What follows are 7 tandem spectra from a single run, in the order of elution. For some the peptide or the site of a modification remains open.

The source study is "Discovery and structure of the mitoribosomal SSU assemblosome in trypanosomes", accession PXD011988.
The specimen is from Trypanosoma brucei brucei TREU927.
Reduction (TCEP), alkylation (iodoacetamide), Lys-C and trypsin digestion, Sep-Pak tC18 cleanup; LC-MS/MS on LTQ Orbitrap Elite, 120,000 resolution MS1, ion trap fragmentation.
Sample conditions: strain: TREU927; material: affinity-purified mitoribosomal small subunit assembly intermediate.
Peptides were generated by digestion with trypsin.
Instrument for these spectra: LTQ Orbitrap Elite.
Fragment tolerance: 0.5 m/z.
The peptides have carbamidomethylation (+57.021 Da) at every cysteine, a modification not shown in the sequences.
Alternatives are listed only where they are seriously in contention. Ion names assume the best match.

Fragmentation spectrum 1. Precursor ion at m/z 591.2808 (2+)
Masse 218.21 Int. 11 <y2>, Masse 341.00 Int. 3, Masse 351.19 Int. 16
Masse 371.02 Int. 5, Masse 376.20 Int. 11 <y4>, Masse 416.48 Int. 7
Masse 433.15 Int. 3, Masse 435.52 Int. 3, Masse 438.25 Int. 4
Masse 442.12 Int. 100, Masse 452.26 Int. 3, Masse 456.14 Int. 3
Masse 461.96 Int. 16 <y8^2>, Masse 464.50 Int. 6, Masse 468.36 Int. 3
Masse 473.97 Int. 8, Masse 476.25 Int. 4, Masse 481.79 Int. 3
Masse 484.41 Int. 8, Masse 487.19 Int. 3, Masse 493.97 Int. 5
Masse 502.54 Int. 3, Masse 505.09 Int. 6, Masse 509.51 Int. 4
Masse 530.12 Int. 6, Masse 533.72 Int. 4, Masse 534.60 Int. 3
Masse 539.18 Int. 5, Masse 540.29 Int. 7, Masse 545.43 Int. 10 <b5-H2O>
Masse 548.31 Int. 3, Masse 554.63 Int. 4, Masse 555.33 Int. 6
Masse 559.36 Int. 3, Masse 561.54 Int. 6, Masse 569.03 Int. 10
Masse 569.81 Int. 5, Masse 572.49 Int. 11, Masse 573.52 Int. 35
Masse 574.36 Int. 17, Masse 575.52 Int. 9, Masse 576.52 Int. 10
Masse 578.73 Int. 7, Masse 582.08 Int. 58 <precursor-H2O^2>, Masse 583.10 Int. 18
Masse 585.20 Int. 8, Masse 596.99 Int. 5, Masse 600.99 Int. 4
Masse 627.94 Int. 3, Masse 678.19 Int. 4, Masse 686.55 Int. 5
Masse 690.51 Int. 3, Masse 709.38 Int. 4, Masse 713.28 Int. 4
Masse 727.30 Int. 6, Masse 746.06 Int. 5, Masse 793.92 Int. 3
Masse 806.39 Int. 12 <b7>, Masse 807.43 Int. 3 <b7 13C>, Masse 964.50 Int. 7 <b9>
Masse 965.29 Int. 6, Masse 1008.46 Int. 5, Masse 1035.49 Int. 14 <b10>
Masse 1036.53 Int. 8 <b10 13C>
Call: GSDRFNESAAK
Reliability: moderate, 75%

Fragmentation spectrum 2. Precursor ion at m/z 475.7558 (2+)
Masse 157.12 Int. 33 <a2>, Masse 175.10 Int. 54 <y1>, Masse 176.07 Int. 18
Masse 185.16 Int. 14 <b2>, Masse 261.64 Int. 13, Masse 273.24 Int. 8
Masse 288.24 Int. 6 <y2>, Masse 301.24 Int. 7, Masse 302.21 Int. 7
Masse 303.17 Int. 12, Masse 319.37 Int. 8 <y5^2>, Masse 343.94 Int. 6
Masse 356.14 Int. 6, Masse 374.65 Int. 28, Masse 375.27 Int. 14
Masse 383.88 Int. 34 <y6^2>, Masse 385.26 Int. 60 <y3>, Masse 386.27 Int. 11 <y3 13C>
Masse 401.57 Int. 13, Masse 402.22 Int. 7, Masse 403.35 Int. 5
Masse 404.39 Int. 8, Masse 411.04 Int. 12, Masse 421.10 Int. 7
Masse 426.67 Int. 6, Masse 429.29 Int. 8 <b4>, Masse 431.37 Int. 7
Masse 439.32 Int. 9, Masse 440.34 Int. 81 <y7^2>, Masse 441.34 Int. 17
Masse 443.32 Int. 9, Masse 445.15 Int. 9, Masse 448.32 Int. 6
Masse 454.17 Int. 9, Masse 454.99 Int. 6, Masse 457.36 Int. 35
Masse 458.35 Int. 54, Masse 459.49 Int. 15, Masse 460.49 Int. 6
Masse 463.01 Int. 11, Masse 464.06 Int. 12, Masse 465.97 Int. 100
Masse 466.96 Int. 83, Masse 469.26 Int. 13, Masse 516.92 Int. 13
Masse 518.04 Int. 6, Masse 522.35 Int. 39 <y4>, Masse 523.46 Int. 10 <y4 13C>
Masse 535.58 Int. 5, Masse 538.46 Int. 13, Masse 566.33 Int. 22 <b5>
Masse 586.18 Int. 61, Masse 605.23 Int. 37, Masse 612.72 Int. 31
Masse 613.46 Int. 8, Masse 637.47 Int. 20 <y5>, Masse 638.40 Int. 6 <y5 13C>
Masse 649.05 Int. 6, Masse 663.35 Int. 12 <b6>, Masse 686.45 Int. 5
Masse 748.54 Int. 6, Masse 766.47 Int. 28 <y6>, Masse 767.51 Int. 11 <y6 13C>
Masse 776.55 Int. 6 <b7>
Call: ALEDHPLR
Reliability: very high, 98%
Protein: Translation initiation factor IF-2, chloroplastic (Tb07.28B13.850, Q57WE3)

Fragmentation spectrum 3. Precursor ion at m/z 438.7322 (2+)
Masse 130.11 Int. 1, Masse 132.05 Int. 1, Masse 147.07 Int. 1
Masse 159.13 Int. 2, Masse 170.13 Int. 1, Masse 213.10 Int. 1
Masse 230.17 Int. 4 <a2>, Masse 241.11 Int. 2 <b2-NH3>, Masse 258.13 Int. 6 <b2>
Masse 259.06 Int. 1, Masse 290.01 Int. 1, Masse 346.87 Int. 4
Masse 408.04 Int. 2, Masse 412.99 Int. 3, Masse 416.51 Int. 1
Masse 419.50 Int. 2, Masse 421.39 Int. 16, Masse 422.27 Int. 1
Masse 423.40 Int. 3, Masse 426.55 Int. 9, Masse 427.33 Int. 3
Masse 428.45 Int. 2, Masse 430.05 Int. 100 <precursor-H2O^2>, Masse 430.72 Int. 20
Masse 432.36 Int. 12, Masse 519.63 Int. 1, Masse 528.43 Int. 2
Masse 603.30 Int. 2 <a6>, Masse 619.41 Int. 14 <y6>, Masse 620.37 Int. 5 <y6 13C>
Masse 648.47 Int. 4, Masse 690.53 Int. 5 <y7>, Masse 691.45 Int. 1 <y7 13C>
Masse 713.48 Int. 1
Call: WATNTGVK
Reliability: low, 55%

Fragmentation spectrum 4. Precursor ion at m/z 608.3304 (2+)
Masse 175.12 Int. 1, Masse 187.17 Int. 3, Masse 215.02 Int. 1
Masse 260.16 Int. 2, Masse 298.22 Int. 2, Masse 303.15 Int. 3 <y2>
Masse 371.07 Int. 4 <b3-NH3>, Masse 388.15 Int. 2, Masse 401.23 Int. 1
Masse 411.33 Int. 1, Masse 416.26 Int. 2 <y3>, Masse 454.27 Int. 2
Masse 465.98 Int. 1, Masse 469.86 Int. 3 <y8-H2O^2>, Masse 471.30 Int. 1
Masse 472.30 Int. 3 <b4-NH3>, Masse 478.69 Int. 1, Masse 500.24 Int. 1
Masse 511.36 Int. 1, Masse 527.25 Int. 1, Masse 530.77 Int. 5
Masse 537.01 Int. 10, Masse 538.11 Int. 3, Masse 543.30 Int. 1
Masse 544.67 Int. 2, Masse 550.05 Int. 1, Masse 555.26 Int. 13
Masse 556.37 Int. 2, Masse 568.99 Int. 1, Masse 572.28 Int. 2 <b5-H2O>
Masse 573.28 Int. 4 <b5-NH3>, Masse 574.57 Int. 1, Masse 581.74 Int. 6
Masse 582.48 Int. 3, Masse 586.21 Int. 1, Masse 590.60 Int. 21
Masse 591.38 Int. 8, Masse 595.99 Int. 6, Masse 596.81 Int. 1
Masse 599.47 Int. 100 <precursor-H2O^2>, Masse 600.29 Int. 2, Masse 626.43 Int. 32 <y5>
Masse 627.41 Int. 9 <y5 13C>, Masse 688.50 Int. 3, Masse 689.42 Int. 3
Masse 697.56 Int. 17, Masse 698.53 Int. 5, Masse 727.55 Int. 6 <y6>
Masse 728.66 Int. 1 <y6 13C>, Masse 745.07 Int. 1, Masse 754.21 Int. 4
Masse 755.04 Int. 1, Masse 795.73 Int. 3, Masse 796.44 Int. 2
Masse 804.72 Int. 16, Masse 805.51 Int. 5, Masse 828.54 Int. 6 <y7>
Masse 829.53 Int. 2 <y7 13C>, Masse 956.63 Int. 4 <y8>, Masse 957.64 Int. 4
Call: QMQTTPLLQR
Reliability: very high, 99%
Protein: Mitochondrial RNA binding complex 1 subunit domain-containing protein (Tb07.29K4.480, Q57VS6)

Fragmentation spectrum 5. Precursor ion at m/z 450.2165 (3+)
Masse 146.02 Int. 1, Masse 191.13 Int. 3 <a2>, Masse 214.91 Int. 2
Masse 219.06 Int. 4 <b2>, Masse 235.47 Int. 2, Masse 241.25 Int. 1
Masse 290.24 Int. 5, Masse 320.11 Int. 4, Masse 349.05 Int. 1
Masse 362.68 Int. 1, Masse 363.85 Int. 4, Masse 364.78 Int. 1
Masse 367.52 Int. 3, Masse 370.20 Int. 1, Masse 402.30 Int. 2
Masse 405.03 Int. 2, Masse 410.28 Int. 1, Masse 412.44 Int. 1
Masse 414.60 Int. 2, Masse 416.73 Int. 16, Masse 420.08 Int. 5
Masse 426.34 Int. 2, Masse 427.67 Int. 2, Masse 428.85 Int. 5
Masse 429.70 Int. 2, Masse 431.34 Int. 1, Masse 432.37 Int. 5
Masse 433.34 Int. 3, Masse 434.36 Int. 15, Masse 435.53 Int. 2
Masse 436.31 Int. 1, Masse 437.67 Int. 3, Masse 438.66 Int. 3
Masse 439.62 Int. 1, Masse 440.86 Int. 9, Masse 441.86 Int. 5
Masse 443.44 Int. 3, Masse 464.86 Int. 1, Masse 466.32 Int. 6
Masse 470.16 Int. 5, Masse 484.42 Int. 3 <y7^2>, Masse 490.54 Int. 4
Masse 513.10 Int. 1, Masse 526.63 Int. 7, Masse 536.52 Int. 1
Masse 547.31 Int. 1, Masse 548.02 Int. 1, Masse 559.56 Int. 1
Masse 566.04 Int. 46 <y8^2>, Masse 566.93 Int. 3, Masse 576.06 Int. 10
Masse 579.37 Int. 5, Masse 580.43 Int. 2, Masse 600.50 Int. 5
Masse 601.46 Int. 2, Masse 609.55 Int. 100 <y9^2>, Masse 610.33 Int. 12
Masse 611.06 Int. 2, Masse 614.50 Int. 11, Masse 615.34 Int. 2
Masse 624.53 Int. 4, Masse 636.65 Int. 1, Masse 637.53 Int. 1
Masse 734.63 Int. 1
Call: MSYEYQMLRK
Reliability: moderate, 80%

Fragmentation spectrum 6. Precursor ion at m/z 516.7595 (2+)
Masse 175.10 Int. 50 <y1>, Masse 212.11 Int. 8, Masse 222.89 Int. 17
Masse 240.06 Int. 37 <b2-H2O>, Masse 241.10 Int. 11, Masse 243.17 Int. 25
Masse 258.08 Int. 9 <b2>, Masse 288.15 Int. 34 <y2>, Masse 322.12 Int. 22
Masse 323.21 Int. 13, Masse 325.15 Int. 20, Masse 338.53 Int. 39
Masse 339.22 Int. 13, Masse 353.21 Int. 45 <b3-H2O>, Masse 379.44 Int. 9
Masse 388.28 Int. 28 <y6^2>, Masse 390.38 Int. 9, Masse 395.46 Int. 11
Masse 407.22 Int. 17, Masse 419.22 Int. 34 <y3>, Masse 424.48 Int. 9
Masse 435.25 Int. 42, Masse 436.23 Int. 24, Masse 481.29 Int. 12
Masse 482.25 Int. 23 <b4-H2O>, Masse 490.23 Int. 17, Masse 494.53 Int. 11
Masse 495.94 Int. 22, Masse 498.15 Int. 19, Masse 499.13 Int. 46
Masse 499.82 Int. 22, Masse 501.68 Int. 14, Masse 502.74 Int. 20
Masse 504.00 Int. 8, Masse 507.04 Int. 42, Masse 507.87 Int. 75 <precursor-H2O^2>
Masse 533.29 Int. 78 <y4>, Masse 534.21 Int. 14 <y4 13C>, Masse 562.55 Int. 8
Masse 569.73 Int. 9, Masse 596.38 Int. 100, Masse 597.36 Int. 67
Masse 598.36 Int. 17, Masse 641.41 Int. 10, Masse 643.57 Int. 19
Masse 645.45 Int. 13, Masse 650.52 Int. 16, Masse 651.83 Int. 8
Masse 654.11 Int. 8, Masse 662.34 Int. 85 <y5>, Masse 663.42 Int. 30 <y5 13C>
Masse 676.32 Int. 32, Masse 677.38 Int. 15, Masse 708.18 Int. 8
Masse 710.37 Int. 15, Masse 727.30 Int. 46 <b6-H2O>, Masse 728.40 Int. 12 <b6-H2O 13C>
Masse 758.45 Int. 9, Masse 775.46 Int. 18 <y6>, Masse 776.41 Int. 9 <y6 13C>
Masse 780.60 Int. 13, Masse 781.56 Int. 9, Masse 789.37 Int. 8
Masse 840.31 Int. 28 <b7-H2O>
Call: EQIENMIR
Reliability: high, 95%
Protein: Heat shock 70 kDa protein, mitochondrial, putative (Tb06.4F7.750, Q585X3)

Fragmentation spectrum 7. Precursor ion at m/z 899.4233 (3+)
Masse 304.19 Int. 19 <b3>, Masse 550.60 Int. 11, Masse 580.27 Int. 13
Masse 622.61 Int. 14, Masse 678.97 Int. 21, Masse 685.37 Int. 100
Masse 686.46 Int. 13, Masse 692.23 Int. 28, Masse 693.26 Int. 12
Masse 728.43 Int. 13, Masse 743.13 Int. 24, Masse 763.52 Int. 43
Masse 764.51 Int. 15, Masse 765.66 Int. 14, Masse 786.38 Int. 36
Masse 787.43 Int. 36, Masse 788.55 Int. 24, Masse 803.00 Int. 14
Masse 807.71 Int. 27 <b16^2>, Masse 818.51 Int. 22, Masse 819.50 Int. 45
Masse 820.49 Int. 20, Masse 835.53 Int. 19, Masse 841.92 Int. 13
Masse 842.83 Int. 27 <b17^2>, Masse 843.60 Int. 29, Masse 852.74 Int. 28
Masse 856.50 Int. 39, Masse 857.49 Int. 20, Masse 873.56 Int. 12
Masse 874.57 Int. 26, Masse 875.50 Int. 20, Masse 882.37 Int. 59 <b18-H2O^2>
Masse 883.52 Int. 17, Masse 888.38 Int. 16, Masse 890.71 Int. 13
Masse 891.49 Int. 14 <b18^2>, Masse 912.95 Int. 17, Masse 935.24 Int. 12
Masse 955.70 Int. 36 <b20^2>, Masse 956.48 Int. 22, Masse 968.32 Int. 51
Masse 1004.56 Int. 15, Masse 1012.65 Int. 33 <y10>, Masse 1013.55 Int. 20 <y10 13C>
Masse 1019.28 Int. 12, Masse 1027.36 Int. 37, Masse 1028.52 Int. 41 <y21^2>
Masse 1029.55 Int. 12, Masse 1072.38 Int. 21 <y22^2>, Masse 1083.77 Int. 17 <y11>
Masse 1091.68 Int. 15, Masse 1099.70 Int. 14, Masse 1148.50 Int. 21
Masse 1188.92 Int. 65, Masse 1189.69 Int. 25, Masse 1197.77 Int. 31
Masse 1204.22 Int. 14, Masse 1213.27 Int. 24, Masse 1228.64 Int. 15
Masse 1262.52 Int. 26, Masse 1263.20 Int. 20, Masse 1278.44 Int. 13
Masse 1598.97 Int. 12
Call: SSEHLSCKPTGSLGGDAPGAPPFSPSR
Reliability: moderate, 65%